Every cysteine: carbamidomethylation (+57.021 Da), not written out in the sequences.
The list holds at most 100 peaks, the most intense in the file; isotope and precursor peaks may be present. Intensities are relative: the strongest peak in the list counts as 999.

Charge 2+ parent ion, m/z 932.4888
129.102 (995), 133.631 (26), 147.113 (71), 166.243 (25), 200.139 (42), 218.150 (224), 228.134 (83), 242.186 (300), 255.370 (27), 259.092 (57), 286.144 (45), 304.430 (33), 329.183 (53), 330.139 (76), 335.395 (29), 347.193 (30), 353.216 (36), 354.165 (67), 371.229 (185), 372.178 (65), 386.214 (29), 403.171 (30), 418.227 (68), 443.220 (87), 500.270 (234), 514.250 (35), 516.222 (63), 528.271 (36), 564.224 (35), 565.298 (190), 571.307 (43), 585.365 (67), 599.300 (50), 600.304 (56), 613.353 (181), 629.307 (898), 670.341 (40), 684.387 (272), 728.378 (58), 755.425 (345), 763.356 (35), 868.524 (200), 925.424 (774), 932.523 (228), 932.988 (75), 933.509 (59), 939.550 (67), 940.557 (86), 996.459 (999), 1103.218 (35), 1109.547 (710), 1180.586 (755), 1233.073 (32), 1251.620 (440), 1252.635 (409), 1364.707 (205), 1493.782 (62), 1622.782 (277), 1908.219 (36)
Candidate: LKEELAALAGSSEFAEAK
Match probability: 0.99
Molecular formula: C82H134N20O29
Calculated mass: 1862.9626 Da
Precursor error: +0.3 ppm
Matched intensity: 73%
Bonds covered: 13 of 17
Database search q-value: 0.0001
Organism: Nitrososphaera viennensis
Neutral mass: 1862.963 Da
Matched peaks:
* 147.11 = y1+
* 218.15 = y2+
* 347.19 = y3+
* 418.23 = y4+
* 565.30 = y5+
* 925.42 = y9+
* 996.46 = y10+
* 1109.55 = y11+
* 1180.59 = y12+
* 1251.62 = y13+
* 1364.71 = y14+
* 1622.78 = y16+
* 242.19 = b2+
* 371.23 = b3+
* 500.27 = b4+
* 613.35 = b5+
* 684.39 = b6+
* 755.43 = b7+
* 868.52 = b8+
* 939.55 = b9+
* 129.10 = y1-H2O+
* 200.14 = y2-H2O+
* 329.18 = y3-H2O+
* 763.36 = y7-H2O+
* 353.22 = b3-H2O+
* 259.09 = int EE
* 354.17 = int EEL-H2O
* 372.18 = int EEL

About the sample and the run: The analysed material came from Nitrososphaera viennensis EN76. Sample details: strain: EN76; material: cells; treatment: copper limitation (TETA chelator); time: 13 days; extract: TRIzol protein extract. Proteins were cut into peptides with trypsin. Measurements were performed with Q Exactive Plus as the instrument. Multiply charged fragments may be listed at their singly charged m/z, since the data were charge-deconvoluted.